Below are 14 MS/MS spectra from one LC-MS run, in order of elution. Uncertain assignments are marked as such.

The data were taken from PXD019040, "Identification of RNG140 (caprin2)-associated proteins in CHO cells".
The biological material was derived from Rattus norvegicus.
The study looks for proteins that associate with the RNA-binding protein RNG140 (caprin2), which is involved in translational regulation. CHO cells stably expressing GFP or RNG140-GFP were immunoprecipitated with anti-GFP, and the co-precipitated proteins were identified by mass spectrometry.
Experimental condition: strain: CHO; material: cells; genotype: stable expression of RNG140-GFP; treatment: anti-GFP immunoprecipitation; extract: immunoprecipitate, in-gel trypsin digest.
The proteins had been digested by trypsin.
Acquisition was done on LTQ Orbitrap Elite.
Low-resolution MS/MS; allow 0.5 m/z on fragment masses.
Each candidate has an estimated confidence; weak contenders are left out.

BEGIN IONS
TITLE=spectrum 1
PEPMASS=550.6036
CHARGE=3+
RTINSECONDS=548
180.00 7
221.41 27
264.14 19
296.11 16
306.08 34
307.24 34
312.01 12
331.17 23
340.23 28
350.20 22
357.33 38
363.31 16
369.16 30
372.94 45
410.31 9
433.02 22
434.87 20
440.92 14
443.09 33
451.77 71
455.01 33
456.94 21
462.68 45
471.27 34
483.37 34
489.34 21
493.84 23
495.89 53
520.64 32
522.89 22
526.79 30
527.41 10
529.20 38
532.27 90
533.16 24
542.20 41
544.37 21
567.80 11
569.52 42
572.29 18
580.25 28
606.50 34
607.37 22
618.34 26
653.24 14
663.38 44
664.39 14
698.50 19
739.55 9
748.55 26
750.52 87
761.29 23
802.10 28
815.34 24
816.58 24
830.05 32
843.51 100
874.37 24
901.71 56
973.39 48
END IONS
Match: no confident match

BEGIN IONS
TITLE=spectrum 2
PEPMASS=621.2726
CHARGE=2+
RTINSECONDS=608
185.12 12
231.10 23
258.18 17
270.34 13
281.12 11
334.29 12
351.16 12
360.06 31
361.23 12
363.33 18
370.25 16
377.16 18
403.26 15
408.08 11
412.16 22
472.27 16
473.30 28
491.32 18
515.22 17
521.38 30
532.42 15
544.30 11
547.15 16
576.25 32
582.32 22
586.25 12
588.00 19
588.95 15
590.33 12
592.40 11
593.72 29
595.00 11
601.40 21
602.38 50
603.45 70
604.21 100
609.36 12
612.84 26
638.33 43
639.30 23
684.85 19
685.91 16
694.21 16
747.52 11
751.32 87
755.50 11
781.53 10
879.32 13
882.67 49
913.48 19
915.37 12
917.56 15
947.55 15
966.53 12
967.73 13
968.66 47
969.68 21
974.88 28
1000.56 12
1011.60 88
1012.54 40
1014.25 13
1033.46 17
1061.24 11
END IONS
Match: TEEMLM[+15.9949]QSEK, probability 0.99
Backbone bonds with an ion: 5 of 9
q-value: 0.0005
Annotated peaks: {"604.21": "b5", "1011.60": "y8", "751.32": "y6 or b6", "882.67": "y7", "638.33": "y5", "1012.54": "y8 isotope", "360.06": "b3", "473.30": "b4-H2O or y4-H2O", "639.30": "y5 isotope", "231.10": "b2", "491.32": "y4 or b4", "363.33": "y3", "258.18": "y2-H2O", "879.32": "b7", "966.53": "b8", "586.25": "b5-H2O"}

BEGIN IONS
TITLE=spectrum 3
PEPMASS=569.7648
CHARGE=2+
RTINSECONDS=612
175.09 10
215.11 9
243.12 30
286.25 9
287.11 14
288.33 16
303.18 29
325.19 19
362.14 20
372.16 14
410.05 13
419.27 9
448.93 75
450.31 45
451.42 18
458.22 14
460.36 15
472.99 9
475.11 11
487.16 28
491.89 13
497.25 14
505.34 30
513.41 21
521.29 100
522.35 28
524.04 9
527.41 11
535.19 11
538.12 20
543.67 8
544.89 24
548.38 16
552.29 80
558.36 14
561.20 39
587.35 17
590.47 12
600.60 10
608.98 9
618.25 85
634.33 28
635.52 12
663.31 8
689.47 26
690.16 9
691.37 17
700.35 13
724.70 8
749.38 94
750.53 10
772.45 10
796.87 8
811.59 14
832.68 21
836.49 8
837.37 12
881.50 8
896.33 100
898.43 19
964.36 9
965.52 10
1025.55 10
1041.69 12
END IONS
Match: LEM[+15.9949]DLAM[+15.9949]QR, probability 0.99
Backbone bonds with an ion: 8 of 8
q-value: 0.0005
Annotated peaks: {"521.29": "y4", "896.33": "y7", "749.38": "y6", "618.25": "b5", "448.93": "y7++", "450.31": "y3", "561.20": "precursor-H2O++", "243.12": "b2", "505.34": "b4", "303.18": "y2", "522.35": "y4 isotope", "634.33": "y5", "487.16": "b4-H2O", "689.47": "b6", "513.41": "y8++", "362.14": "a3", "451.42": "y3 isotope", "372.16": "b3-H2O", "635.52": "y5 isotope", "175.09": "y1", "750.53": "y6 isotope", "1025.55": "y8", "964.36": "b8", "215.11": "a2", "836.49": "b7"}

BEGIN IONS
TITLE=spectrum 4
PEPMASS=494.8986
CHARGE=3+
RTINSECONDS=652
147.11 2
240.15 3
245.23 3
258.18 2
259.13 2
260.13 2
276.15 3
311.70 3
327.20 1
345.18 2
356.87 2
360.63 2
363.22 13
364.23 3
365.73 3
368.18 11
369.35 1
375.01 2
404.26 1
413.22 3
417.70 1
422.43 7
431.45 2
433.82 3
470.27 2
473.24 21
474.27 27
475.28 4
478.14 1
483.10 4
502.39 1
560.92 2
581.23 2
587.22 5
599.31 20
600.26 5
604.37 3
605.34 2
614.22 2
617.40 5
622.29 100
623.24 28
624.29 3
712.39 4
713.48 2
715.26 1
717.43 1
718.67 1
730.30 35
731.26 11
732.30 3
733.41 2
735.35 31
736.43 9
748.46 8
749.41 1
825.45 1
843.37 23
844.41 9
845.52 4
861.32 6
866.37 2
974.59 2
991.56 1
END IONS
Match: EKTEEMLMQSEK, probability 0.99
Backbone bonds with an ion: 5 of 11
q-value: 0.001
Annotated peaks: {"622.29": "y5", "730.30": "b6-H2O", "735.35": "y6", "623.24": "y5 isotope", "474.27": "y4-NH3", "843.37": "b7-H2O", "473.24": "y4-H2O", "599.31": "b5-H2O", "363.22": "y3", "731.26": "b6-H2O isotope", "368.18": "y6++", "844.41": "b7-H2O isotope", "736.43": "y6 isotope", "748.46": "b6", "861.32": "b7", "617.40": "b5", "475.28": "y4-NH3 isotope", "311.70": "y5++", "433.82": "y7++", "276.15": "y2", "364.23": "y3 isotope", "365.73": "b6-H2O++", "240.15": "b2-H2O", "866.37": "y7", "560.92": "b9++", "749.41": "b6 isotope"}

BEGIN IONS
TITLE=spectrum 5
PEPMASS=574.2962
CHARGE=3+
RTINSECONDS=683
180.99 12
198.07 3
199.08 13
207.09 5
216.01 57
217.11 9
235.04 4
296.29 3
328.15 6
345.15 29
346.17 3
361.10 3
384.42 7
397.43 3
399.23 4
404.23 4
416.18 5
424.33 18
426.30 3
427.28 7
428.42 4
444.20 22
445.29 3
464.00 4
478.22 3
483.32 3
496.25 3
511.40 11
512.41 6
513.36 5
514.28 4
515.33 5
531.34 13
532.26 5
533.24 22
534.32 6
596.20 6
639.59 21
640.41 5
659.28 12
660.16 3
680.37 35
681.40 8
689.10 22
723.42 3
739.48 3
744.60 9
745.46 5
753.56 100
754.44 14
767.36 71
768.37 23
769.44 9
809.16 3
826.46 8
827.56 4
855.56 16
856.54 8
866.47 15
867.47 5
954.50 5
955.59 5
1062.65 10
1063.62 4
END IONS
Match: SQEVSKPVVSFEQEK, probability 0.99
Backbone bonds with an ion: 12 of 14
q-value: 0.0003
Annotated peaks: {"753.56": "y13++", "767.36": "y6", "216.01": "b2", "680.37": "y5", "345.15": "b3", "768.37": "y6 isotope", "689.10": "y12++", "444.20": "b4", "533.24": "y4", "639.59": "y11++", "855.56": "b8", "866.47": "y7", "199.08": "b2-NH3", "531.34": "b5", "659.28": "b6 or b12++", "1062.65": "y9", "744.60": "y13-H2O++", "681.40": "y5 isotope", "856.54": "b8 isotope", "328.15": "b3-NH3", "534.32": "y4 isotope", "532.26": "b5 isotope", "867.47": "y7 isotope", "416.18": "a4", "954.50": "b9", "515.33": "y4-H2O", "1063.62": "y9 isotope", "404.23": "y3", "483.32": "y8++", "198.07": "b2-H2O", "445.29": "b4 isotope", "723.42": "b13++"}

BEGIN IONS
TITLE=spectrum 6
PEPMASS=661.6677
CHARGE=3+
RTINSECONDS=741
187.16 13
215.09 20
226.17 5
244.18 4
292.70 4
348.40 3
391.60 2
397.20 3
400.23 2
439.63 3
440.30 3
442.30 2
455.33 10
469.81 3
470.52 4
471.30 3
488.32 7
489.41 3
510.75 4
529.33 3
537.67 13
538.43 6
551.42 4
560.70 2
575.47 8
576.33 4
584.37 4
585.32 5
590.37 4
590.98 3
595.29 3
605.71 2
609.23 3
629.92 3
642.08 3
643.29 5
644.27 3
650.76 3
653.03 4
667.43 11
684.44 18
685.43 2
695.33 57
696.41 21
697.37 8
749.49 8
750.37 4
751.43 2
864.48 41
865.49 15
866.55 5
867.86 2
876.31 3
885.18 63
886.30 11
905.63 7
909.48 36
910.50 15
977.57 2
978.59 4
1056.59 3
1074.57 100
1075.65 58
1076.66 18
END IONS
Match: DVPKPM[+15.9949]PQPIDSSSPFPK, probability 0.98
Backbone bonds with an ion: 10 of 17
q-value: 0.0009
Annotated peaks: {"1074.57": "y10", "885.18": "y16++", "1075.65": "y10 isotope", "864.48": "y8", "909.48": "b8", "215.09": "b2", "684.44": "b6", "910.50": "b8 isotope", "865.49": "y8 isotope", "537.67": "y10++", "187.16": "a2", "667.43": "b6-NH3", "455.33": "b8++", "749.49": "y7", "575.47": "y5", "488.32": "y4", "244.18": "y2", "750.37": "y7 isotope", "1056.59": "y10-H2O", "440.30": "b4", "977.57": "y9", "685.43": "b6 isotope"}

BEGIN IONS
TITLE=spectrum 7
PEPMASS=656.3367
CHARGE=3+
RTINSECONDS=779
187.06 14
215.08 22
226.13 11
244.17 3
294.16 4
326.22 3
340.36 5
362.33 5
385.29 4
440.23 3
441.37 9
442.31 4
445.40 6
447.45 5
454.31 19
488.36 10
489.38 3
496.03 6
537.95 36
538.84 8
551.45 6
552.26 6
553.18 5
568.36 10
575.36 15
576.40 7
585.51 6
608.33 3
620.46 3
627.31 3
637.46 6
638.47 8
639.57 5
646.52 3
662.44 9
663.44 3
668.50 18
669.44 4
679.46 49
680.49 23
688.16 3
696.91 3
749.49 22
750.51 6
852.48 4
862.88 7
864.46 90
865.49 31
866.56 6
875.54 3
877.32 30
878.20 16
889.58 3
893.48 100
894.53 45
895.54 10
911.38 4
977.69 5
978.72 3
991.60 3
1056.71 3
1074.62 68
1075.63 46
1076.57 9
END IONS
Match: DVPKPMPQPIDSSSPFPK, probability 0.99
Backbone bonds with an ion: 11 of 17
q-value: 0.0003
Annotated peaks: {"893.48": "b8", "864.46": "y8", "1074.62": "y10", "1075.63": "y10 isotope", "894.53": "b8 isotope", "537.95": "y10++", "865.49": "y8 isotope", "877.32": "y16++", "749.49": "y7", "215.08": "b2", "668.50": "b6", "575.36": "y5", "226.13": "y2-H2O", "488.36": "y4", "662.44": "y6", "576.40": "y5 isotope", "750.51": "y7 isotope", "496.03": "b9++", "977.69": "y9", "447.45": "b8++", "669.44": "b6 isotope", "978.72": "y9 isotope", "244.17": "y2", "696.91": "b13++", "875.54": "b8-H2O", "663.44": "y6 isotope", "440.23": "b4"}

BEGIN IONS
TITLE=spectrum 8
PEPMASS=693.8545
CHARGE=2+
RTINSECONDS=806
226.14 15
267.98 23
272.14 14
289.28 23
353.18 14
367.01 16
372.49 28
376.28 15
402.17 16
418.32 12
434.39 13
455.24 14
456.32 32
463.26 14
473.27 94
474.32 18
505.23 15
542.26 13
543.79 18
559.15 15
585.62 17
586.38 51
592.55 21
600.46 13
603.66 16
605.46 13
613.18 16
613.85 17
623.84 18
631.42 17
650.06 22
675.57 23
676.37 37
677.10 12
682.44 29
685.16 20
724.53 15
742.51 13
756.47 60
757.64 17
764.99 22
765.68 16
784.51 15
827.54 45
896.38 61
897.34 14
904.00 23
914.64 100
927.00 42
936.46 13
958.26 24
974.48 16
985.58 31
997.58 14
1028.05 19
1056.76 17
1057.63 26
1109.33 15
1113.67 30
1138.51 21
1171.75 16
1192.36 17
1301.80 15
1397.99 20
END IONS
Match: SWGAASAGLLPNDK, probability 0.99
Backbone bonds with an ion: 8 of 13
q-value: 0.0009
Annotated peaks: {"914.64": "y9", "473.27": "y4 or b5", "756.47": "y7", "586.38": "y5", "827.54": "y8", "985.58": "y10", "1113.67": "y12", "682.44": "y6-NH3", "685.16": "precursor-H2O++", "631.42": "b7", "1056.76": "y11", "757.64": "y7 isotope", "402.17": "b4", "376.28": "y3", "455.24": "b5-H2O or y4-H2O", "542.26": "b6-H2O"}

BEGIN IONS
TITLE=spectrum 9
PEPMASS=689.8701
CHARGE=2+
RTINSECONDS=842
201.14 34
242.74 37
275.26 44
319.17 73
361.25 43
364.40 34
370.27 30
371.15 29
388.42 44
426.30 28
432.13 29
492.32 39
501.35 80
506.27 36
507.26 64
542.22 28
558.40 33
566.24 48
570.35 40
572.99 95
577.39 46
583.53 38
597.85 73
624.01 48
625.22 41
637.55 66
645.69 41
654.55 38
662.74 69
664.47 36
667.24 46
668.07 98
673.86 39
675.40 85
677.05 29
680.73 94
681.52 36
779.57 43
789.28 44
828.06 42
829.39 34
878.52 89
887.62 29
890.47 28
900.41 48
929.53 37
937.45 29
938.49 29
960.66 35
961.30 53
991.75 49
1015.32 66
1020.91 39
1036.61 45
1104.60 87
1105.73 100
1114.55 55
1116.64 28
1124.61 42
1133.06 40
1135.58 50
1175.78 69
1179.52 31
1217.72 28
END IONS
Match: no reliable match

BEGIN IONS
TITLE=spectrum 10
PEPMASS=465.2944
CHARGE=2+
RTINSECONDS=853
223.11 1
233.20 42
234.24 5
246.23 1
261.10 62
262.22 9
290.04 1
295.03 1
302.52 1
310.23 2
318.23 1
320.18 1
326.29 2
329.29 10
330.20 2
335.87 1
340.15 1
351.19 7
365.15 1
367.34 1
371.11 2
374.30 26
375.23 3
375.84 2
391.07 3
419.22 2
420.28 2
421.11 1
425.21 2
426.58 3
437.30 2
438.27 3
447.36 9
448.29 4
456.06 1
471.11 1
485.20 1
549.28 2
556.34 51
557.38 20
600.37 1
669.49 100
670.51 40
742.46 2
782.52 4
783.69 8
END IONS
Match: FIIPNVVK, probability 0.85
Backbone bonds with an ion: 4 of 7
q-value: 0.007
Annotated peaks: {"669.49": "y6", "261.10": "b2", "556.34": "y5", "233.20": "a2", "670.51": "y6 isotope", "374.30": "b3", "557.38": "y5 isotope", "783.69": "b7", "782.52": "y7", "375.23": "b3 isotope"}

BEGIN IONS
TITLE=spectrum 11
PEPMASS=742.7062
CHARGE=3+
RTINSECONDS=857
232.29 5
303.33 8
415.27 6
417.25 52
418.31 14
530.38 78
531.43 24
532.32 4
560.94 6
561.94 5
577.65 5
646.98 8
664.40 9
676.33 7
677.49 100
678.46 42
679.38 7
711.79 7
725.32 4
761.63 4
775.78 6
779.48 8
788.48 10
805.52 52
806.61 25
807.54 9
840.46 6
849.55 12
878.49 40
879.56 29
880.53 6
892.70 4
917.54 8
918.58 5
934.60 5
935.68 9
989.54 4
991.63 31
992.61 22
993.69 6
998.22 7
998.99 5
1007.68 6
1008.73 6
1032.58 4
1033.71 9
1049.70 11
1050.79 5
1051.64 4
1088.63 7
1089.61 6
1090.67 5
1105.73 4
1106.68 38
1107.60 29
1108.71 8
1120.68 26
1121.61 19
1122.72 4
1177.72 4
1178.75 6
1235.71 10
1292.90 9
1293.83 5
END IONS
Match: not identified

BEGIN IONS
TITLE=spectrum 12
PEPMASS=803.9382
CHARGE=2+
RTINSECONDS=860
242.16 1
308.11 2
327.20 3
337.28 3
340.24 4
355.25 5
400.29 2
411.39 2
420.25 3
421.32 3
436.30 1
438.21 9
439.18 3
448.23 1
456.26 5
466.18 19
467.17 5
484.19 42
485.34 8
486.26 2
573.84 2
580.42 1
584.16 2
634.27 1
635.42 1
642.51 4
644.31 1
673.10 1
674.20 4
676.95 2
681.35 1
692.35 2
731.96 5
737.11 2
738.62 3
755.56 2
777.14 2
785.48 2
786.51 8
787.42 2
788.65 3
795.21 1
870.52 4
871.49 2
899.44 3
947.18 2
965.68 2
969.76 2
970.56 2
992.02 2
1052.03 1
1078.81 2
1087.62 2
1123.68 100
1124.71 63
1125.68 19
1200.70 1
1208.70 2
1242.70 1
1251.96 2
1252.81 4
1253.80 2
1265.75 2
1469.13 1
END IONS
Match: no confident match

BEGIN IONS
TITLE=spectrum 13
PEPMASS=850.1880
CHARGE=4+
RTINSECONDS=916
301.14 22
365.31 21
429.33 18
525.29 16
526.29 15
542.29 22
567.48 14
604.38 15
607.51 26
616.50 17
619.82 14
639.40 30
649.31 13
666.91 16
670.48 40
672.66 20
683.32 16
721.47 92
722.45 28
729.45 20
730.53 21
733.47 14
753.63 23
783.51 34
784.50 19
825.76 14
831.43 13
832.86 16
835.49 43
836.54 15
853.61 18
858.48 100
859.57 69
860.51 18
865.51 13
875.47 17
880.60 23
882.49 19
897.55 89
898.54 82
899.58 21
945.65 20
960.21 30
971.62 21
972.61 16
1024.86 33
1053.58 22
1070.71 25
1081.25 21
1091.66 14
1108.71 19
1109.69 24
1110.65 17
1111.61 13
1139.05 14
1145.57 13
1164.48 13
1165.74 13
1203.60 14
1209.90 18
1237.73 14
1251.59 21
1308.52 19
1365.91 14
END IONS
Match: LKNGEQLNPDQLEAVEKYEEVLHNLEFAK, probability 0.99
Backbone bonds with an ion: 15 of 28
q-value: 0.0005
Annotated peaks: {"858.48": "y7", "721.47": "y6", "897.55": "b8", "859.57": "y7 isotope", "670.48": "b6", "783.51": "b7", "1024.86": "y17++", "960.21": "y16++", "722.45": "y6 isotope", "607.51": "y5", "1070.71": "y9", "1109.69": "b10", "542.29": "b5", "1081.25": "y18++", "971.62": "y8", "365.31": "y3", "784.50": "b7 isotope", "1308.52": "y22++", "1110.65": "b10 isotope", "972.61": "y8 isotope", "825.76": "b15++", "1237.73": "b11"}

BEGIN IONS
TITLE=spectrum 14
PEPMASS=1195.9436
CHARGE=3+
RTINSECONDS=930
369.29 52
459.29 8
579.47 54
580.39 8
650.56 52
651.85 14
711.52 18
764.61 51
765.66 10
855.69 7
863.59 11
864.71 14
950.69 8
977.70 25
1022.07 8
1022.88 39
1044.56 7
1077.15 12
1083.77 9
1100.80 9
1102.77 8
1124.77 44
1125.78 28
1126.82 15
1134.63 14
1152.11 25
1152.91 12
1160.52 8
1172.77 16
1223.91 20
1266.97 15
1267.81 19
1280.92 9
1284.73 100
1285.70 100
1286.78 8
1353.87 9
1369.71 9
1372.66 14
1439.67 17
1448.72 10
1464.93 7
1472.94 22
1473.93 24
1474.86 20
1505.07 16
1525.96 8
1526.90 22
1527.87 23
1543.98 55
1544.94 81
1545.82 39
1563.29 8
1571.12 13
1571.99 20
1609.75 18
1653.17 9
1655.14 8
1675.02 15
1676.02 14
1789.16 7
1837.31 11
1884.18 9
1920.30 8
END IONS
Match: GFQLPPASGSSAAISTAPFQAM[+15.9949]QTVFNVNAPLPPR, probability 0.90
Backbone bonds with an ion: 16 of 34
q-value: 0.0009
Annotated peaks: {"1284.73": "b14", "1285.70": "b14 isotope", "1543.98": "b17 or b31-H2O++", "579.47": "y5", "369.29": "y3", "650.56": "y6", "764.61": "y7", "1124.77": "y10", "1125.78": "y10 isotope", "977.70": "y9", "1473.93": "y29++", "1527.87": "b17-NH3 isotope", "1472.94": "b16", "1526.90": "b17-NH3", "1223.91": "y11", "1267.81": "b14-NH3", "711.52": "b7", "1609.75": "b32++", "1571.12": "y31++", "863.59": "y8", "765.66": "y7 isotope", "1100.80": "b12", "1525.96": "b17-H2O", "1022.07": "y18++", "580.39": "y5 isotope", "855.69": "b9", "1464.93": "y29-H2O++"}